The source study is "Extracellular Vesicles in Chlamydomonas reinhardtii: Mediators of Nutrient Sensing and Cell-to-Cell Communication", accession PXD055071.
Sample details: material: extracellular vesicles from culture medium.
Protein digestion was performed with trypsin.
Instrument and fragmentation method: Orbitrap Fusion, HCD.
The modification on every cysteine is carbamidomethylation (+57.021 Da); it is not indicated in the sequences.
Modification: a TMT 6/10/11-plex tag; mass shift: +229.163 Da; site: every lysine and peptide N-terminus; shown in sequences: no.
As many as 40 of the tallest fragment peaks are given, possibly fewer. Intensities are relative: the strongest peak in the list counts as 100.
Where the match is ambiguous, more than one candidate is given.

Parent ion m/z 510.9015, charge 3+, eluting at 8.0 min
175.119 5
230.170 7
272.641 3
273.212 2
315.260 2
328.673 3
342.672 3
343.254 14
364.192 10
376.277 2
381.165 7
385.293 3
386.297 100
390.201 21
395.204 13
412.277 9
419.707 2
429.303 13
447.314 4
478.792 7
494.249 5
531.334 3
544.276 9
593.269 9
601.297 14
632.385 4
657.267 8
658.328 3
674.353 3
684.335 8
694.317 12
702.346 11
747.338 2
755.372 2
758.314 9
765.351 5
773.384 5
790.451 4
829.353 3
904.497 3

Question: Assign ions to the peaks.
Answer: 175.119 is y1+ | 395.204 is y3+ | 657.267 is y5+ | 758.314 is y6+ | 829.353 is y7+ | 390.201 is b1+ | 544.276 is b3+ | 601.297 is b4+ | 702.346 is b5+ | 773.384 is b6+ | 593.269 is y5-CH4SO+ | 694.317 is y6-CH4SO+ | 765.351 is y7-CH4SO+ | 684.335 is b5-H2O+ | 755.372 is b6-H2O+ | 674.353 is a5+ | 230.170 is whole tag

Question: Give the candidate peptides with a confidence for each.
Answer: CPGGTATM(+15.99)DGYR
ID confidence: almost certain
Close rivals: n/a

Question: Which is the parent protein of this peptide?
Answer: Mastigoneme-like protein (Q8LRM7), residues 1223 to 1234 (other genes whose proteins hold it: 1).

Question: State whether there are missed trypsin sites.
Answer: There are none.

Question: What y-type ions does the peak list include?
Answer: y1, y3, y5, y6 and y7.